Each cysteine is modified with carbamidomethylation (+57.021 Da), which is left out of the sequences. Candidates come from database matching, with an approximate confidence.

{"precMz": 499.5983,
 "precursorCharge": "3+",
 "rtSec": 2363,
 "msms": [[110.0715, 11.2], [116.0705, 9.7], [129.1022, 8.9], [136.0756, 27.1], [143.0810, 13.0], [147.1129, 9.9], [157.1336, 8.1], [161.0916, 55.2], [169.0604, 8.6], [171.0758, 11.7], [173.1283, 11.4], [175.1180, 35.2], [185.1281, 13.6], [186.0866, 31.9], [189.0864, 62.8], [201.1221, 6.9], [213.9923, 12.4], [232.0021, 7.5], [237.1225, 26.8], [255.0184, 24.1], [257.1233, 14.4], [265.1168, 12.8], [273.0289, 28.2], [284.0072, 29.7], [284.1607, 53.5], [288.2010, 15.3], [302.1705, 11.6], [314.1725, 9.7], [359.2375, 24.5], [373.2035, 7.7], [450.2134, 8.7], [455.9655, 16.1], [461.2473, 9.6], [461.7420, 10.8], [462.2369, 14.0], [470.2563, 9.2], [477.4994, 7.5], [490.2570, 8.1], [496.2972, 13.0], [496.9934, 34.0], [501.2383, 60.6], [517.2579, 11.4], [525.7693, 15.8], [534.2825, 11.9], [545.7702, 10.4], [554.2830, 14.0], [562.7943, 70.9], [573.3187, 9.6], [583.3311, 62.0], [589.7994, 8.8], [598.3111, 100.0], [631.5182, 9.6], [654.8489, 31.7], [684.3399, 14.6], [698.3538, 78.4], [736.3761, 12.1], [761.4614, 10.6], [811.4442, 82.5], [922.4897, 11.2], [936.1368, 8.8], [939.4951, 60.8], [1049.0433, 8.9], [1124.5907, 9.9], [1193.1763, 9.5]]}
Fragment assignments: 110.07 imm H, 157.13 int LA-CO, 161.09 a2+, 171.08 b2-H2O+, 173.13 int SL-CO, 175.12 y1+, 185.13 int LA, 186.09 int GQ, 189.09 b2+, 201.12 int SL, 257.12 int QQ, 284.16 b3-H2O+, 288.20 y2+, 302.17 b3+, 359.24 y3+, 373.20 b4+, 461.25 y8-H2O++, 461.74 y8-NH3++, 470.26 y8++, 496.30 y4+, 525.77 y9-NH3++, 534.28 y9++, 554.28 y10-NH3++, 562.79 y10++, 583.33 y5+, 589.80 y11-NH3++, 598.31 y11++, 654.85 y12++, 698.35 y6+, 811.44 y7+, 922.49 y8-NH3+, 939.50 y8+, 1124.59 y10+
First choice: TSLAGQQLDSHALR (very strong, 99%)
Modifications: none | Chemical formula: C62H105N21O22 | Mass error: -0.8 ppm | Cleavages seen: 12 of 13 | Protein match: BTB/POZ domain-containing protein 9 (BTBD9, Q96Q07) | Protein positions: 576-589 | Neutral mass: 1495.773 Da | Order not shown by the fragments: T1-S2

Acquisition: The biological material was derived from Homo sapiens. Dissociation method: HCD.